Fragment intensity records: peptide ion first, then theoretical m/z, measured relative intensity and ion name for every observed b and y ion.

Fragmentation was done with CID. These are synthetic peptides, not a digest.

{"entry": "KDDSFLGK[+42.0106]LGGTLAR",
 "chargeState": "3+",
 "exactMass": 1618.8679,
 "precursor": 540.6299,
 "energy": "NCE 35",
 "ms2": [
  {"MZ": 175.119, "h": 100, "annotation": "y1"},
  {"MZ": 246.156, "h": 600, "annotation": "y2"},
  {"MZ": 344.211, "h": 600, "annotation": "y7++"},
  {"MZ": 359.240, "h": 600, "annotation": "y3"},
  {"MZ": 429.264, "h": 200, "annotation": "y8++"},
  {"MZ": 457.775, "h": 1500, "annotation": "y9++"},
  {"MZ": 460.288, "h": 500, "annotation": "y4"},
  {"MZ": 467.237, "h": 3501, "annotation": "b8++"},
  {"MZ": 514.317, "h": 200, "annotation": "y10++"},
  {"MZ": 517.309, "h": 2400, "annotation": "y5"},
  {"MZ": 523.779, "h": 9999, "annotation": "b9++"},
  {"MZ": 552.290, "h": 1400, "annotation": "b10++"},
  {"MZ": 574.331, "h": 7499, "annotation": "y6"},
  {"MZ": 580.801, "h": 600, "annotation": "b11++"},
  {"MZ": 593.257, "h": 400, "annotation": "b5"},
  {"MZ": 631.367, "h": 800, "annotation": "y12++"},
  {"MZ": 687.415, "h": 2400, "annotation": "y7"},
  {"MZ": 687.867, "h": 700, "annotation": "b13++"},
  {"MZ": 706.341, "h": 700, "annotation": "b6"},
  {"MZ": 723.385, "h": 500, "annotation": "b14++"},
  {"MZ": 763.362, "h": 200, "annotation": "b7"},
  {"MZ": 933.468, "h": 1400, "annotation": "b8"},
  {"MZ": 1046.552, "h": 300, "annotation": "b9"}
]}

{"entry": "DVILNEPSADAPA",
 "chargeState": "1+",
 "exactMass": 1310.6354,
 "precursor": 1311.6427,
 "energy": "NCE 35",
 "ms2": [
  {"MZ": 628.294, "h": 2700, "annotation": "y7"},
  {"MZ": 684.356, "h": 900, "annotation": "b6"},
  {"MZ": 757.336, "h": 400, "annotation": "y8"},
  {"MZ": 781.409, "h": 200, "annotation": "b7"},
  {"MZ": 871.379, "h": 500, "annotation": "y9"},
  {"MZ": 939.478, "h": 800, "annotation": "b9"},
  {"MZ": 984.463, "h": 900, "annotation": "y10"},
  {"MZ": 1054.505, "h": 1200, "annotation": "b10"},
  {"MZ": 1097.547, "h": 700, "annotation": "y11"},
  {"MZ": 1125.542, "h": 9999, "annotation": "b11"},
  {"MZ": 1222.595, "h": 300, "annotation": "b12"}
]}

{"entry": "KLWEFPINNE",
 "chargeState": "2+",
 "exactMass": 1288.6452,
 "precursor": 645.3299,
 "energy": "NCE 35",
 "ms2": [
  {"MZ": 242.186, "h": 300, "annotation": "b2"},
  {"MZ": 262.103, "h": 700, "annotation": "y2"},
  {"MZ": 376.146, "h": 1800, "annotation": "y3"},
  {"MZ": 428.266, "h": 800, "annotation": "b3"},
  {"MZ": 457.760, "h": 200, "annotation": "b7++"},
  {"MZ": 489.230, "h": 500, "annotation": "y4"},
  {"MZ": 514.782, "h": 400, "annotation": "b8++"},
  {"MZ": 557.308, "h": 3601, "annotation": "b4"},
  {"MZ": 571.803, "h": 1800, "annotation": "b9++"},
  {"MZ": 586.283, "h": 9398, "annotation": "y5"},
  {"MZ": 704.377, "h": 9999, "annotation": "b5"},
  {"MZ": 733.352, "h": 2600, "annotation": "y6"},
  {"MZ": 801.429, "h": 100, "annotation": "b6"},
  {"MZ": 862.394, "h": 900, "annotation": "y7"},
  {"MZ": 914.513, "h": 3601, "annotation": "b7"},
  {"MZ": 1028.556, "h": 1700, "annotation": "b8"},
  {"MZ": 1048.473, "h": 400, "annotation": "y8"},
  {"MZ": 1142.599, "h": 400, "annotation": "b9"}
]}

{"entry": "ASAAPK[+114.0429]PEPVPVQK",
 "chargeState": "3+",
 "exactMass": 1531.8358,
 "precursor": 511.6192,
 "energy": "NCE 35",
 "ms2": [
  {"MZ": 147.113, "h": 100, "annotation": "y1"},
  {"MZ": 159.076, "h": 500, "annotation": "b2"},
  {"MZ": 230.114, "h": 1200, "annotation": "b3"},
  {"MZ": 236.150, "h": 200, "annotation": "y4++"},
  {"MZ": 275.171, "h": 100, "annotation": "y2"},
  {"MZ": 301.151, "h": 2900, "annotation": "b4"},
  {"MZ": 320.674, "h": 600, "annotation": "b6++"},
  {"MZ": 334.211, "h": 3501, "annotation": "y6++"},
  {"MZ": 369.201, "h": 300, "annotation": "b7++"},
  {"MZ": 374.240, "h": 200, "annotation": "y3"},
  {"MZ": 398.203, "h": 700, "annotation": "b5"},
  {"MZ": 398.732, "h": 100, "annotation": "y7++"},
  {"MZ": 433.722, "h": 3601, "annotation": "b8++"},
  {"MZ": 447.258, "h": 6201, "annotation": "y8++"},
  {"MZ": 471.293, "h": 3601, "annotation": "y4"},
  {"MZ": 482.248, "h": 800, "annotation": "b9++"},
  {"MZ": 531.783, "h": 1200, "annotation": "b10++"},
  {"MZ": 568.327, "h": 300, "annotation": "y9++"},
  {"MZ": 570.361, "h": 700, "annotation": "y5"},
  {"MZ": 580.309, "h": 200, "annotation": "b11++"},
  {"MZ": 616.854, "h": 9999, "annotation": "y10++"},
  {"MZ": 629.843, "h": 500, "annotation": "b12++"},
  {"MZ": 640.341, "h": 3899, "annotation": "b6"},
  {"MZ": 652.372, "h": 3999, "annotation": "y11++"},
  {"MZ": 667.414, "h": 6401, "annotation": "y6"},
  {"MZ": 687.891, "h": 5200, "annotation": "y12++"},
  {"MZ": 693.872, "h": 1600, "annotation": "b13++"},
  {"MZ": 731.407, "h": 800, "annotation": "y13++"},
  {"MZ": 737.394, "h": 100, "annotation": "b7"},
  {"MZ": 796.456, "h": 200, "annotation": "y7"},
  {"MZ": 866.437, "h": 1400, "annotation": "b8"},
  {"MZ": 893.509, "h": 500, "annotation": "y8"}
]}

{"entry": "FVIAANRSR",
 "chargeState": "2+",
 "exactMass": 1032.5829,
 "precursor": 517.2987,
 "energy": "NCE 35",
 "ms2": [
  {"MZ": 175.119, "h": 5454, "annotation": "y1"},
  {"MZ": 247.144, "h": 8407, "annotation": "b2"},
  {"MZ": 262.151, "h": 2046, "annotation": "y2"},
  {"MZ": 266.651, "h": 454, "annotation": "y4++"},
  {"MZ": 302.170, "h": 1136, "annotation": "y5++"},
  {"MZ": 337.688, "h": 2954, "annotation": "y6++"},
  {"MZ": 360.228, "h": 5000, "annotation": "b3"},
  {"MZ": 386.727, "h": 2500, "annotation": "b7++"},
  {"MZ": 394.230, "h": 9999, "annotation": "y7++"},
  {"MZ": 418.252, "h": 2500, "annotation": "y3"},
  {"MZ": 430.243, "h": 2727, "annotation": "b8++"},
  {"MZ": 431.265, "h": 2954, "annotation": "b4"},
  {"MZ": 443.764, "h": 7270, "annotation": "y8++"},
  {"MZ": 502.302, "h": 5683, "annotation": "b5"},
  {"MZ": 532.295, "h": 1590, "annotation": "y4"},
  {"MZ": 603.332, "h": 4545, "annotation": "y5"},
  {"MZ": 616.345, "h": 682, "annotation": "b6"},
  {"MZ": 674.369, "h": 7045, "annotation": "y6"},
  {"MZ": 772.446, "h": 2500, "annotation": "b7"},
  {"MZ": 787.453, "h": 4318, "annotation": "y7"},
  {"MZ": 859.478, "h": 4318, "annotation": "b8"},
  {"MZ": 886.522, "h": 909, "annotation": "y8"}
]}